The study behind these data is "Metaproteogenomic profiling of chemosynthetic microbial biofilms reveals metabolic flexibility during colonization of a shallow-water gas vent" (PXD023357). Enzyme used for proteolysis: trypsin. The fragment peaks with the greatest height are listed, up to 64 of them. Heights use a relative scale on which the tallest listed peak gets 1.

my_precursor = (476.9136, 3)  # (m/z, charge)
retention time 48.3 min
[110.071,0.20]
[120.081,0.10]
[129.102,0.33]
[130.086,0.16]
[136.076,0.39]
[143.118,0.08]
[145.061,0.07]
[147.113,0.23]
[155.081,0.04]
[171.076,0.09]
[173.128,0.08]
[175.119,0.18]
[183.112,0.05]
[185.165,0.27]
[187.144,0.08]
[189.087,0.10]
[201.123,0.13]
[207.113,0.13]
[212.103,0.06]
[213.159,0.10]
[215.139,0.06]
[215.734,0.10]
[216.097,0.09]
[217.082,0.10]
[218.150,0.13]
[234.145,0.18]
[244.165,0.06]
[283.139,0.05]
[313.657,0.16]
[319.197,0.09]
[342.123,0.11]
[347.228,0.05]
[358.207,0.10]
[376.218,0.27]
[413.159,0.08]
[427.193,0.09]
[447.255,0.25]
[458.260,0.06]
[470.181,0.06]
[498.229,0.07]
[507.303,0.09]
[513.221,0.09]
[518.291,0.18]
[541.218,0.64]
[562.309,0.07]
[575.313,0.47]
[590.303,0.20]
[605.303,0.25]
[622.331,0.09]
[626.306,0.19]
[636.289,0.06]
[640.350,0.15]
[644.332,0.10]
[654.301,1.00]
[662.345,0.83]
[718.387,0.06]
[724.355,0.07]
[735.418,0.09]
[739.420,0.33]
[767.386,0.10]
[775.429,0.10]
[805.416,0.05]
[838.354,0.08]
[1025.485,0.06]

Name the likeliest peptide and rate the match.
* M(+15.99)GHAGAIISGAAGTAK	0.99

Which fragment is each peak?
110.071 Imm-H | 129.102 y1-H2O | 130.086 y1-NH3 | 145.061 internal SG | 147.113 y1 | 201.123 y2-NH3 | 216.097 internal SGA | 218.150 y2 | 319.197 y3 | 342.123 b3 | 358.207 y4-H2O | 376.218 y4 | 413.159 b4 | 447.255 y5 | 470.181 b5 | 513.221 a6 | 518.291 y6 | 541.218 b6 | 575.313 y7 | 590.303 b7-CH4SO | 626.306 a7 | 636.289 b7-H2O | 644.332 y8-H2O | 654.301 b7 | 662.345 y8 | 767.386 b8 | 775.429 y9

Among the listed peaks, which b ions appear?
b3, b4, b5, b6, b7 and b8.